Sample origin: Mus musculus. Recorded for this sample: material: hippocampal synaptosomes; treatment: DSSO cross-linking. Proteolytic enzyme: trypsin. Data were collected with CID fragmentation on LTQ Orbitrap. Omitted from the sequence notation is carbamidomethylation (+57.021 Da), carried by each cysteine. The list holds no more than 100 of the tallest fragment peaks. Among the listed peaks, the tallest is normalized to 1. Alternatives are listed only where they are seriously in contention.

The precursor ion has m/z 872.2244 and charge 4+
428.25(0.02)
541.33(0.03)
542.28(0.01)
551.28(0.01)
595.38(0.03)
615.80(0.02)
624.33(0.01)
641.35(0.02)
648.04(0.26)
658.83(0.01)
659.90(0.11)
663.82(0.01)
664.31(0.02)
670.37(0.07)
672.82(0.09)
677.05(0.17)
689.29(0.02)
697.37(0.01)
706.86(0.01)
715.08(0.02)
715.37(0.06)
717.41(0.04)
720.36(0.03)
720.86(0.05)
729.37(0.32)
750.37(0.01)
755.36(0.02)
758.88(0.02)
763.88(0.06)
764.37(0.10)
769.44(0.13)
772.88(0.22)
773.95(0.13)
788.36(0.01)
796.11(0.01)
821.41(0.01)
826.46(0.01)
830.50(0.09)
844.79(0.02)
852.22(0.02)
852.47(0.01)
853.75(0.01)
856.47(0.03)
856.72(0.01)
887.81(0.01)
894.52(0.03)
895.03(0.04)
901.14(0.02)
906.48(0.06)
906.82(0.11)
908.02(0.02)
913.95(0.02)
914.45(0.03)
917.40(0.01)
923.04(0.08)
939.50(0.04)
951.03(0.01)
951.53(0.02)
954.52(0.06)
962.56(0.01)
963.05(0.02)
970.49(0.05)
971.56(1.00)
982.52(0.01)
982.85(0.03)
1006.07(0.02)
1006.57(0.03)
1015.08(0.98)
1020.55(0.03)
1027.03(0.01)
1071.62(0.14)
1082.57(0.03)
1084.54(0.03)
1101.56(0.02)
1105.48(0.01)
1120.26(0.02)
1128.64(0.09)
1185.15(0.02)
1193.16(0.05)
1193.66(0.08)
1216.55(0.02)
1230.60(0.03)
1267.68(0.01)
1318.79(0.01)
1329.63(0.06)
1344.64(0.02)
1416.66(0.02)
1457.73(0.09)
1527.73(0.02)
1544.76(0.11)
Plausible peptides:
1. KIGELEVGQM[Oxidation]ENISPGQIIDEPIRPVNIPRK, very strong, 99%
Molecular formula: C152H257N43O48S
Calculated monoisotopic mass: 3484.8712 Da
Share of listed intensity explained: 89%
Cleavages seen: 18 of 30
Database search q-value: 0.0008
Protein: Unconventional myosin-Va (Myo5a, Q99104)
Order not fixed by the main ion series: K1-E4, P22-K31
Fragment assignments: 595.38 [y10 2+], 1318.79 [y11], 659.90 [y11 2+], 717.41 [y12 2+], 773.95 [y13 2+], 830.50 [y14 2+], 894.52 [y15 2+], 923.04 [y16 2+], 971.56 [y17 2+], 648.04 [y17 3+], 1015.08 [y18 2+], 677.05 [y18 3+], 1071.62 [y19 2+], 1128.64 [y20 2+], 1193.16 [y21 2+], 844.79 [y22 3+], 906.48 [y24 3+], 939.50 [y25 3+], 982.52 [y26 3+], 428.25 [b4], 541.33 [b5], 670.37 [b6], 769.44 [b7], 826.46 [b8], 954.52 [b9], 1101.56 [b10], 551.28 [b10 2+], 1230.60 [b11], 615.80 [b11 2+], 1344.64 [b12], 672.82 [b12 2+], 1457.73 [b13], 729.37 [b13 2+], 1544.76 [b14], 772.88 [b14 2+], 821.41 [b15 2+], 913.95 [b17 2+], 970.49 [b18 2+], 1027.03 [b19 2+], 1084.54 [b20 2+], 962.56 [y17-H2O 2+], 963.05 [y17-NH3 2+], 1006.07 [y18-H2O 2+], 1006.57 [y18-NH3 2+], 542.28 [b10-H2O 2+], 663.82 [b12-H2O 2+], 664.31 [b12-NH3 2+], 720.36 [b13-H2O 2+], 720.86 [b13-NH3 2+], 1527.73 [b14-NH3], 763.88 [b14-H2O 2+], 764.37 [b14-NH3 2+], 624.33 [PGQIID internal], 895.03 [y15 2+ isotope], 906.82 [y24 3+ isotope], 914.45 [b17 2+ isotope], 982.85 [y26 3+ isotope], 1193.66 [y21 2+ isotope]